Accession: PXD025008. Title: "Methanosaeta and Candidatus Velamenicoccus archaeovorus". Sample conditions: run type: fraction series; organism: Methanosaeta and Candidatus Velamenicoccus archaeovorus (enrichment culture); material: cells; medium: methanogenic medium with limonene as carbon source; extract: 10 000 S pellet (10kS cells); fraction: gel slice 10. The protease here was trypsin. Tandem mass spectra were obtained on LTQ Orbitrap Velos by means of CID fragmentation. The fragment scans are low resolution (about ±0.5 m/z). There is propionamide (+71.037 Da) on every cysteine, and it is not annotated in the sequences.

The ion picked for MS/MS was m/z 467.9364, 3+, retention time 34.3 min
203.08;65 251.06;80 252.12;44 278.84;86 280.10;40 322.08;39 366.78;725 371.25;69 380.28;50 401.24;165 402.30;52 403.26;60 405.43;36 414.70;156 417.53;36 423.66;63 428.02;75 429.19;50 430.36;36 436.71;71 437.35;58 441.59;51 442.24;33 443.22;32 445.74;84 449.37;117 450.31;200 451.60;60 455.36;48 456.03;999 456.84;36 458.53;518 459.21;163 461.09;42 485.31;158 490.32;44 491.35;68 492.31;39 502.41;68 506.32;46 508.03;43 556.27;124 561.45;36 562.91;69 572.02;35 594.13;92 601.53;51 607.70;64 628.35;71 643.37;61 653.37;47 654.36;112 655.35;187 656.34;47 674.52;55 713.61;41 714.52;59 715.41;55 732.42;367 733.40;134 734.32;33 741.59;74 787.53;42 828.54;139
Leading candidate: KIQDASGTVEILK (prob. 0.99)
Modifications: none; Precursor mass error: -0.1 ppm; Cleavages seen: 5 of 12; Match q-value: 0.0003; Precursor neutral mass: 1400.787 Da
Peak labels: b(5)(2+) 278.84, y(7)(2+) 380.28, b(8)(2+) 401.24, y(8)-18(2+) 414.70, y(9)(2+) 459.21, b(4) 485.31, y(4) 502.41, b(5) 556.27, y(5) 601.53, b(6) 643.37